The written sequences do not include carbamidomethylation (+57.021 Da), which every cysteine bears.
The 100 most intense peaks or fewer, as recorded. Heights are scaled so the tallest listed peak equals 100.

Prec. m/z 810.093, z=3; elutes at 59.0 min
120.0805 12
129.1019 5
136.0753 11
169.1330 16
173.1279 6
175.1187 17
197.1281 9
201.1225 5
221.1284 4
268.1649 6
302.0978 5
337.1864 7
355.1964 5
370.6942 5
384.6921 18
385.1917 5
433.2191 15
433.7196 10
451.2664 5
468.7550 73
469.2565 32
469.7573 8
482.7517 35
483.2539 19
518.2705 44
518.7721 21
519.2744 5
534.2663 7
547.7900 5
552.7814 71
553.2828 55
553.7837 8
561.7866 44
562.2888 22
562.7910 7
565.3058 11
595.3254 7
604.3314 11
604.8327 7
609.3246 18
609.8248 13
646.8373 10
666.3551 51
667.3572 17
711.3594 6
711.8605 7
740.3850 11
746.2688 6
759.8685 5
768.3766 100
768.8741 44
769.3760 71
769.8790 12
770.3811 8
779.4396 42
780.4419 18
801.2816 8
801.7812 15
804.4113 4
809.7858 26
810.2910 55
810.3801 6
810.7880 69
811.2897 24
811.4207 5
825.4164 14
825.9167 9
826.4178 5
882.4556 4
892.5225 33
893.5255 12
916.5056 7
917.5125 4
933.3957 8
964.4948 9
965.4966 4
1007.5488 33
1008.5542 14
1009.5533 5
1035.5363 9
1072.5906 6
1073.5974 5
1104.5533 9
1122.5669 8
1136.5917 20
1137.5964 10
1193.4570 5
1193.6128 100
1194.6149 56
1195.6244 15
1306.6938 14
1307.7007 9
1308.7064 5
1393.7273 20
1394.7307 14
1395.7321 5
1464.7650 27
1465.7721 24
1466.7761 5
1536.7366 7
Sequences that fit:
1. FTERPHPVASIGEDLITNYIR - confident, 99%
Mods: none
Chemical formula: C109H170N30O33
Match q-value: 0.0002
Measured neutral mass: 2427.257 Da
Marked peaks:
b(6): 768.3766
y(10): 1193.6128
b(10)-H2O^2+: 552.7814
b(6) isotope: 769.3760
y(10) isotope: 1194.6149
b(10)-H2O^2+ isotope: 553.2828
y(5): 666.3551
b(9)^2+: 518.2705
b(10)^2+: 561.7866
y(6): 779.4396
b(8)^2+: 482.7517
y(7): 892.5225
y(8): 1007.5488
y(13): 1464.7650
y(13) isotope: 1465.7721
b(10)^2+ isotope: 562.2888
b(9)^2+ isotope: 518.7721
y(12): 1393.7273
y(9): 1136.5917
b(8)^2+ isotope: 483.2539
y(6) isotope: 780.4419
b(11)-H2O^2+: 609.3246
b(6)^2+: 384.6921
y(5) isotope: 667.3572
y(1): 175.1187
int(PV-CO): 169.1330
b(7)^2+: 433.2191
y(10) 2nd isotope: 1195.6244
y(12) isotope: 1394.7307
y(8) isotope: 1008.5542
b(15)^2+: 825.4164
y(11): 1306.6938
b(11)-H2O^2+ isotope: 609.8248
F immonium: 120.0805
y(7) isotope: 893.5255
Y immonium: 136.0753
y(4): 565.3058
a(6): 740.3850
y(9) isotope: 1137.5964
b(12)^2+: 646.8373
b(7)^2+ isotope: 433.7196
y(11) isotope: 1307.7007
b(9): 1035.5363
b(15)^2+ isotope: 825.9167
int(PV): 197.1281
b(8): 964.4948
b(10)-H2O: 1104.5533
b(6) 2nd isotope: 770.3811
b(10)-H2O^2+ 2nd isotope: 553.7837
b(10): 1122.5669
b(14): 1536.7366
b(13)^2+ isotope: 711.8605
b(4): 534.2663
b(10)^2+ 2nd isotope: 562.7910
int(PVA): 268.1649
b(13)^2+: 711.3594
int(SI-CO): 173.1279
int(PVAS): 355.1964
y(12) 2nd isotope: 1395.7321
int(GED): 302.0978
b(15)^2+ 2nd isotope: 826.4178
y(3): 451.2664
y(11) 2nd isotope: 1308.7064
b(9)^2+ 2nd isotope: 519.2744
b(14)-H2O^2+: 759.8685
b(6)^2+ isotope: 385.1917
y(8) 2nd isotope: 1009.5533
y(13) 2nd isotope: 1466.7761
int(SI): 201.1225
a(2): 221.1284
b(8) isotope: 965.4966

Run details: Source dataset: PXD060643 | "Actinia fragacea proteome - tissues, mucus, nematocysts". Material from Actinia fragacea was analysed. The proteins were cleaved with trypsin. The spectra were recorded on Q Exactive HF.